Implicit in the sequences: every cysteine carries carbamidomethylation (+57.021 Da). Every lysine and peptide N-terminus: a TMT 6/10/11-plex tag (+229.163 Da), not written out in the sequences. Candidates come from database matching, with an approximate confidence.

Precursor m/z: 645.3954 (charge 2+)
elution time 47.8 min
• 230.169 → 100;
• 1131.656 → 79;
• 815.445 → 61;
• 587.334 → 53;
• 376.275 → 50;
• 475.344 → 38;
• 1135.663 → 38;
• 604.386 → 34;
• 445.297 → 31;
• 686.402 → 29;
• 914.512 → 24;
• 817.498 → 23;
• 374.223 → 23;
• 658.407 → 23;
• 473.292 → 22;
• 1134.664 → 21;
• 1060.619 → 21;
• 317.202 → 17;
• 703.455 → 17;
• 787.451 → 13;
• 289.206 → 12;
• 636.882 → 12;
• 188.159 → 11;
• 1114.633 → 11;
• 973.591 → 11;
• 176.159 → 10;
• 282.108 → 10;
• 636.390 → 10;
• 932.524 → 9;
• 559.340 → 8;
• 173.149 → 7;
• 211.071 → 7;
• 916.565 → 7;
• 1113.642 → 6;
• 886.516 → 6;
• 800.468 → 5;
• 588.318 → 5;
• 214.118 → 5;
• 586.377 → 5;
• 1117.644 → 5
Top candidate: SGVNVEVK, probability 0.99
Calculated monoisotopic mass: 1288.7756 Da
Precursor mass error: +0.5 ppm
Share of listed intensity explained: 72%
Backbone bonds with an ion: 7 of 7
Measured neutral mass: 1288.776 Da
Residues whose order the peaks leave open: none
Ion assignments:
- 214.118: int(VN)
- 230.169: cleaved tag
- 289.206: a1
- 317.202: b1
- 374.223: b2
- 376.275: y1
- 445.297: a3
- 473.292: b3
- 475.344: y2
- 559.340: a4
- 586.377: y3-H2O
- 587.334: b4
- 604.386: y3
- 636.390: precursor-H2O^2+
- 636.882: precursor-NH3^2+
- 658.407: a5
- 686.402: b5
- 703.455: y4
- 787.451: a6
- 800.468: y5-NH3
- 815.445: b6
- 817.498: y5
- 886.516: a7
- 914.512: b7
- 916.565: y6
- 973.591: y7

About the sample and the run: The sample is from Drosophila melanogaster. Experimental condition: material: embryos; time: 18-24 h after egg laying; extract: anti-HA immunoprecipitation; mixed conditions: BRWD3-HA IP and Oregon-R control IP, 3 replicates each. Protease used: trypsin. Acquisition details: instrument Orbitrap Fusion, fragmentation HCD.